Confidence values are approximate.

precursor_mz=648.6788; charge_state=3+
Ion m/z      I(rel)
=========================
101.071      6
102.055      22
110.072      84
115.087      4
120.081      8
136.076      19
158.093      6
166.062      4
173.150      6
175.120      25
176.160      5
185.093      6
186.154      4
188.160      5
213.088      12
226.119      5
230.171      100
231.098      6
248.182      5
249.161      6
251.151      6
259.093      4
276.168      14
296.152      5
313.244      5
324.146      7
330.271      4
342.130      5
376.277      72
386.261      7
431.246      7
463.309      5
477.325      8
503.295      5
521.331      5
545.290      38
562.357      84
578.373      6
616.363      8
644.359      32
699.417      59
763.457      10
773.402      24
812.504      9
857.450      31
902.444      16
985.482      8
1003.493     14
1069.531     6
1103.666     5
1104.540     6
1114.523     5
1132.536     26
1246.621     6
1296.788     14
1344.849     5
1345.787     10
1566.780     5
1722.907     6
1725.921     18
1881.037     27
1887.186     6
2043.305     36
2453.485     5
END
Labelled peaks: 102.055 is imm(E), 110.072 is imm(H), 213.088 is int ET-H2O, 230.171 is tag ion, 231.098 is int ET, 251.151 is int IH, 259.093 is int EE, 296.152 is int HW-CO, 324.146 is int HW, 376.277 is y(1), 431.246 is b(2), 545.290 is b(3), 562.357 is y(2), 616.363 is a(4), 644.359 is b(4), 699.417 is y(3), 773.402 is b(5), 812.504 is y(4), 902.444 is b(6), 985.482 is b(7)-H2O, 1003.493 is b(7), 1104.540 is a(8), 1114.523 is b(8)-H2O, 1132.536 is b(8)
What it could be:
1. [TMT6plex]-SNNVEETEIHWK[TMT6plex] - 99%
Calculated mass: 1943.0154 Da | Error: -0.4 ppm | Intensity explained: 64% | From protein: Protein TASOR (TASOR, Q9UK61) | Stretches of unproven order: S1-N2

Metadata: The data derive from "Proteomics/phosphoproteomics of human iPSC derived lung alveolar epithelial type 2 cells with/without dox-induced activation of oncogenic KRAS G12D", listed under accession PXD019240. The material is from Homo sapiens. The proteins were cleaved with trypsin. Data acquired on Q Exactive HF-X. These are deconvoluted peaks, so an ion of higher charge, the precursor included, can appear at its 1+ m/z.